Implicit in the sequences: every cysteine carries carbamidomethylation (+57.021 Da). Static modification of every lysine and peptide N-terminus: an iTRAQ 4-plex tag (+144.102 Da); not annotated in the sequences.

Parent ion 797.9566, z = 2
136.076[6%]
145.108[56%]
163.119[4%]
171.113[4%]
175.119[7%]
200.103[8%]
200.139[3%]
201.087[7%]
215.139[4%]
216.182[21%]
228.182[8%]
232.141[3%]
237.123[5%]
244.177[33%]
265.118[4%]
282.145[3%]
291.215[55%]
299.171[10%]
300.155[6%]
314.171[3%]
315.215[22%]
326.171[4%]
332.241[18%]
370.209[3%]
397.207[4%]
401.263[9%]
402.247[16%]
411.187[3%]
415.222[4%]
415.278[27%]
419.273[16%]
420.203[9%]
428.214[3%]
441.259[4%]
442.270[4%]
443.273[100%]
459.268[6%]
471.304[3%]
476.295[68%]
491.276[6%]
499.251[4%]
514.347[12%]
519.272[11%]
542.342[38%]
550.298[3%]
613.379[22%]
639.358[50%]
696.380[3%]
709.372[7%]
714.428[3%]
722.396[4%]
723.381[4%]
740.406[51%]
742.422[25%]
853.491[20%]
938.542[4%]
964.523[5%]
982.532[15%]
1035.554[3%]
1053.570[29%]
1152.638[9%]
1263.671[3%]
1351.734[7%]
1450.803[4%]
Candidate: VAQVAEITYGQK, 0.99
PTMs: only the fixed ones
Theoretical neutral mass: 1593.8970 Da
Bonds covered: 11 of 11
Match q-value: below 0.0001
Protein match: Erlin-2 (Erlin2, Q8BFZ9)
Protein positions: 221-232
Taxon: Mus musculus
Stretches of unproven order: none
Peak assignments:
136.076[6%] "imm. Y"
145.108[56%] "intact tag"
163.119[4%] "?"
171.113[4%] "int(VA)"
175.119[7%] "?"
200.103[8%] "int(AQ)"
200.139[3%] "?"
201.087[7%] "int(AE)"
215.139[4%] "int(IT)"
216.182[21%] "a1+"
228.182[8%] "?"
232.141[3%] "?"
237.123[5%] "int(TY-CO)"
244.177[33%] "b1+"
265.118[4%] "int(TY)"
282.145[3%] "int(VAE-H2O)"
291.215[55%] "y1+"
299.171[10%] "int(AQV)"
300.155[6%] "int(VAE)"
314.171[3%] "int(AEI)"
315.215[22%] "b2+"
326.171[4%] "?"
332.241[18%] "?"
370.209[3%] "int(AQVA)"
397.207[4%] "?"
401.263[9%] "y2-H2O+"
402.247[16%] "y2-NH3+"
411.187[3%] "?"
415.222[4%] "int(AEIT)"
415.278[27%] "a3+"
419.273[16%] "y2+"
420.203[9%] "?"
428.214[3%] "int(QVAE)"
441.259[4%] "?"
442.270[4%] "?"
443.273[100%] "b3+"
459.268[6%] "y3-NH3+"
471.304[3%] "?"
476.295[68%] "y3+"
491.276[6%] "?"
499.251[4%] "?"
514.347[12%] "a4+"
519.272[11%] "?"
542.342[38%] "b4+"
550.298[3%] "?"
613.379[22%] "b5+"
639.358[50%] "y4+"
696.380[3%] "?"
709.372[7%] "?"
714.428[3%] "a6+"
722.396[4%] "y5-H2O+"
723.381[4%] "y5-NH3+"
740.406[51%] "y5+"
742.422[25%] "b6+"
853.491[20%] "y6+"
938.542[4%] "b8-H2O+"
964.523[5%] "y7-H2O+"
982.532[15%] "y7+"
1035.554[3%] "y8-H2O+"
1053.570[29%] "y8+"
1152.638[9%] "y9+"
1263.671[3%] "y10-NH3+"
1351.734[7%] "y11+"
1450.803[4%] "?"

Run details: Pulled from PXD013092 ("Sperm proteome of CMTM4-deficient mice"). The sample is from Mus musculus. Sample conditions: material: sperm; itraq mix: Cmtm4 knockout and wild type. Protein digestion was performed with trypsin. The spectra were recorded on Q Exactive.